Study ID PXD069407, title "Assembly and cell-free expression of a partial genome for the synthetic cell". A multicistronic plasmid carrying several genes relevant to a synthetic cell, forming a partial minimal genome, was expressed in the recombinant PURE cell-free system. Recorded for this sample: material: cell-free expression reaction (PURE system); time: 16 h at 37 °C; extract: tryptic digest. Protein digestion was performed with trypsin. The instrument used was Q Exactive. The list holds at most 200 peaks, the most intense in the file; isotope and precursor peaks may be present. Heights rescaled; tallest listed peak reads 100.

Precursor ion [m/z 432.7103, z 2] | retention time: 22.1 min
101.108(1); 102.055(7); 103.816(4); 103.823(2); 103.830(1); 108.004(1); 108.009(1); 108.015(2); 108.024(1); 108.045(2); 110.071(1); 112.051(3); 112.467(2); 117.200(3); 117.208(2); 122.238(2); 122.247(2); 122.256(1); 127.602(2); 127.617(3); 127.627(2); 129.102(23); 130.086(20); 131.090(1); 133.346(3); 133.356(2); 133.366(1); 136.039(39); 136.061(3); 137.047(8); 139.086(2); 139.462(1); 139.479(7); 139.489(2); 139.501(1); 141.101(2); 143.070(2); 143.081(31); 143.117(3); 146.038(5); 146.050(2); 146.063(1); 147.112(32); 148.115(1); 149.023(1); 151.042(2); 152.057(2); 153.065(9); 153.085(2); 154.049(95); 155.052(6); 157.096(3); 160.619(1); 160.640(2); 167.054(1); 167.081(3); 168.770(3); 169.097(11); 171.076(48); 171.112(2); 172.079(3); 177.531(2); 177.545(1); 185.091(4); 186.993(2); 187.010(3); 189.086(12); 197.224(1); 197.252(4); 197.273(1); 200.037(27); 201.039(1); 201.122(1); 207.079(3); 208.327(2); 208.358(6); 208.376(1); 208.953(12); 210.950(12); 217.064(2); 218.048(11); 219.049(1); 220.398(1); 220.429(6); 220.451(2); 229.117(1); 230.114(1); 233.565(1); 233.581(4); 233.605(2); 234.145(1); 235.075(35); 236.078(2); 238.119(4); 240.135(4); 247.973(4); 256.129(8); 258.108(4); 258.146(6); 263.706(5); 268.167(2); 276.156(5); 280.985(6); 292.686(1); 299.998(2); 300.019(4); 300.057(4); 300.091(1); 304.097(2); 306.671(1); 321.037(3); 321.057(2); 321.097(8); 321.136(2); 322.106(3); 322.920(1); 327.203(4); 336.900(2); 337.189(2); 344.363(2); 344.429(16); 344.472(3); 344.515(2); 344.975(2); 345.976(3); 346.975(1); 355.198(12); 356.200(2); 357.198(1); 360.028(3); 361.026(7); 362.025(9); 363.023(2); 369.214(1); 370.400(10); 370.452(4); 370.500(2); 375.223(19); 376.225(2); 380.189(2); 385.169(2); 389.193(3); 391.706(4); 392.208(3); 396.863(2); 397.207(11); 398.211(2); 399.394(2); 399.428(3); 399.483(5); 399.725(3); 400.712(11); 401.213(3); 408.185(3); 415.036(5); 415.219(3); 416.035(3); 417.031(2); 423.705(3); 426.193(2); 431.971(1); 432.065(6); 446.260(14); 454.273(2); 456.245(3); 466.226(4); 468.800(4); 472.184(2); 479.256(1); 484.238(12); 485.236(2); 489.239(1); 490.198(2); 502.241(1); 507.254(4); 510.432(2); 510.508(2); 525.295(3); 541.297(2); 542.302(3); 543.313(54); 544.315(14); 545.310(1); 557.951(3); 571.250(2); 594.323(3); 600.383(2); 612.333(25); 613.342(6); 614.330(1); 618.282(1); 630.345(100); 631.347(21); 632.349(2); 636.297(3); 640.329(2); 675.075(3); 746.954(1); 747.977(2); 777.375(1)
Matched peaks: y1 +K (147.112), y2 +E (276.156), y3 +V (375.223), y4 +A (446.260), y5 +P (543.313), y6 +S (630.345), y7 +M[+15.9949] (777.375), y7 2+ (389.193), b2 +SM[+15.9949] (235.075), b3 +S (322.106), b5 +PA (490.198), y1-H2O (129.102), y1-NH3 (130.086), y2-H2O (258.146), y6-H2O (612.333), y6-H2O 2+ (306.671), y7-H2O 2+ (380.189), b2-CH4SO (171.076), b2-H2O (217.064), b3-CH4SO (258.108), b3-H2O (304.097), b5-H2O (472.184), b6-H2O (571.250), a2 (207.079), prec-CH4SO 2+ (400.712), prec-H2O 2+ (423.705), int(SPA-H2O) (238.119), int(SPA) (256.129), int(PAV) (268.167), int(SPAV) (355.198), int(PAVE) (397.207), K immonium (101.108), E immonium (102.055), y1-NH3 13C (131.090), y1 13C (148.115), b2-CH4SO 13C (172.079), b2 13C (236.078), int(SPAV) 13C (356.200), y3 13C (376.225), int(PAVE) 13C (398.211), prec-CH4SO 2+ 13C (401.213), y5 13C (544.315), y6-H2O 13C (613.342), y6 13C (631.347), y6 13C2 (632.349)
Candidate: SM[+15.9949]SPAVEK
Certainty: secure, 99%
Other possibilities: none
Mods: oxidation on M2 | Elemental formula: C35H61N9O14S | Mass error: +0.2 ppm | Matched intensity: 44% | Protein match: Ribosome-recycling factor (frr, P0A807) | Position in protein: 73-80 | Neutral mass: 863.406 Da | Stretches of unproven order: none